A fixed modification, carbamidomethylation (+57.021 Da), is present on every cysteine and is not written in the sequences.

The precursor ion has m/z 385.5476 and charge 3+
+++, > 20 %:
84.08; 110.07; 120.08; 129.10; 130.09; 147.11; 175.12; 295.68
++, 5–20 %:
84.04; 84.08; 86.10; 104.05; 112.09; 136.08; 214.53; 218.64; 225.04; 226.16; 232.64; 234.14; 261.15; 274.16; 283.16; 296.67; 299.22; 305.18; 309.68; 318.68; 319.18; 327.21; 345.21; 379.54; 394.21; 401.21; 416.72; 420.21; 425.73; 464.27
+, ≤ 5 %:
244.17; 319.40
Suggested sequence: RGIHTAVDASK (prob. 99%)
PTMs: none; Calculated monoisotopic mass: 1153.6204 Da; Precursor error: +0.5 ppm; Explained intensity: 70%; Bonds covered: 8 of 10; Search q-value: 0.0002; Measured neutral mass: 1153.621 Da
Annotation: 84.08: K-NH3 immonium | 129.10: y1-H2O | 110.07: H immonium | 130.09: y1-NH3 | 147.11: y1 | 416.72: b8-H2O++ | 86.10: L/I immonium | 283.16: b5++ | 379.54: p-H2O+++ | 309.68: b6-H2O++ | 274.16: b5-H2O++ | 299.22: a3 | 464.27: b4 | 234.14: y2 | 232.64: b4++ | 327.21: b3 | 425.73: b8++ | 318.68: b6++ | 305.18: y3 | 112.09: R-NH3 immonium | 420.21: y4

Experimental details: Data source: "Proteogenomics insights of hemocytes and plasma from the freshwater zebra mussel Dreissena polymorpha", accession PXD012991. Source organism: Dreissena polymorpha. Peptides were produced with trypsin as the protease. The instrument was Q Exactive.